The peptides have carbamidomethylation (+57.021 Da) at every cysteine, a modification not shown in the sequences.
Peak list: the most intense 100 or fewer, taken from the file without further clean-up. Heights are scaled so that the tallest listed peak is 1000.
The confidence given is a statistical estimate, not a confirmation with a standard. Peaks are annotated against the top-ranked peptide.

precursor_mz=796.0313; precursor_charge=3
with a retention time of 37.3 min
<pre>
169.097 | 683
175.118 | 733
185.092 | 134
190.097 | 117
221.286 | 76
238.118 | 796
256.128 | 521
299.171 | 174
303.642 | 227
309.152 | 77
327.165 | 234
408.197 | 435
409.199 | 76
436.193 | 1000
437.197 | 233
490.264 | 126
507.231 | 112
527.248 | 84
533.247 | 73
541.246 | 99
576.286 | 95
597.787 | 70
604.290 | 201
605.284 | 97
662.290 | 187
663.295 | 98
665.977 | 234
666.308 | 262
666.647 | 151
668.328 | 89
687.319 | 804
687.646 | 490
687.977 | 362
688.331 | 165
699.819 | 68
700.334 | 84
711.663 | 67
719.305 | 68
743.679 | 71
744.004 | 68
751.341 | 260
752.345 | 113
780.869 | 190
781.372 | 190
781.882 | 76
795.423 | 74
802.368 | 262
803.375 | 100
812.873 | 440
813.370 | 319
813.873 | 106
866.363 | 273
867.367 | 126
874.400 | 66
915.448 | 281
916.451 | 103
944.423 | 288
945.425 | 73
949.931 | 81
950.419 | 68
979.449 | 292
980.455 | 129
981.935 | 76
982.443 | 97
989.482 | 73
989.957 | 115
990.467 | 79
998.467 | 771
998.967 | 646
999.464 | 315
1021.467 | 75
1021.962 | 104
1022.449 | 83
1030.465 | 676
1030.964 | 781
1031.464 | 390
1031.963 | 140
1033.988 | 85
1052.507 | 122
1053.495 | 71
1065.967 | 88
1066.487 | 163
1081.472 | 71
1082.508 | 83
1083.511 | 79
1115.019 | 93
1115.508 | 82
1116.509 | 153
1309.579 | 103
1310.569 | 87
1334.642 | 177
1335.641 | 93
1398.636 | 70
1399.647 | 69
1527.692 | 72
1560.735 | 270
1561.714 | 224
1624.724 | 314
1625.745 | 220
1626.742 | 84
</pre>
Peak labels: 436.193 -> internal PGSGH | 238.118 -> b3-H2O | 1030.964 -> y20++ isotope | 998.467 -> y20-CH4SO++ | 175.118 -> y1 | 1030.465 -> y20++ | 998.967 -> y20-CH4SO++ isotope | 256.128 -> b3 | 812.873 -> y15++ | 1031.464 -> y20++ 2nd isotope | 813.370 -> y15++ isotope | 999.464 -> y20-CH4SO++ 2nd isotope | 1624.724 -> y15 | 979.449 -> y8 | 944.423 -> y18-H2O++ | 915.448 -> y8-CH4SO | 866.363 -> y7 | 1560.735 -> y15-CH4SO | 802.368 -> y7-CH4SO | 751.341 -> y6 | 327.165 -> b4 | 437.197 -> internal PGSGH isotope | 781.372 -> y15-CH4SO++ isotope | 780.869 -> y15-CH4SO++ | 1334.642 -> y13-CH4SO | 299.171 -> a4 | 1116.509 -> y9 | 1031.963 -> y20++ 3rd isotope | 980.455 -> y8 isotope | 490.264 -> y4 | 867.367 -> y7 isotope | 1052.507 -> y9-CH4SO | 752.345 -> y6 isotope | 813.873 -> y15++ 2nd isotope | 1021.962 -> y20-NH3++ | 916.451 -> y8-CH4SO isotope | 803.375 -> y7-CH4SO isotope | 982.443 -> y19++ isotope | 1335.641 -> y13-CH4SO isotope | 1065.967 -> y21++ | 1033.988 -> y21-CH4SO++ | 949.931 -> y19-CH4SO++ | 309.152 -> b4-H2O | 981.935 -> y19++ | 1021.467 -> y20-H2O++ | 533.247 -> internal PGSGHP | 1527.692 -> y14 | 1398.636 -> y13 | 1399.647 -> y13 isotope | 699.819 -> y13++
Sequence: ASPAPGSGHPEGPGAHLDM[+15.9949]NSLDR
Confidence in the match: 99%
Molecular formula: C98H152N32O36S; Monoisotopic mass: 2385.0768 Da; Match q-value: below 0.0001; Taxon: Homo sapiens; Neutral mass: 2385.072 Da

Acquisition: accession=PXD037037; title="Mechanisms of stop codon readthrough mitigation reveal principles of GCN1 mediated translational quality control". The study's record names Caenorhabditis elegans and Homo sapiens. Proteins were proteolysed with trypsin. Instrument: Q Exactive HF, HCD.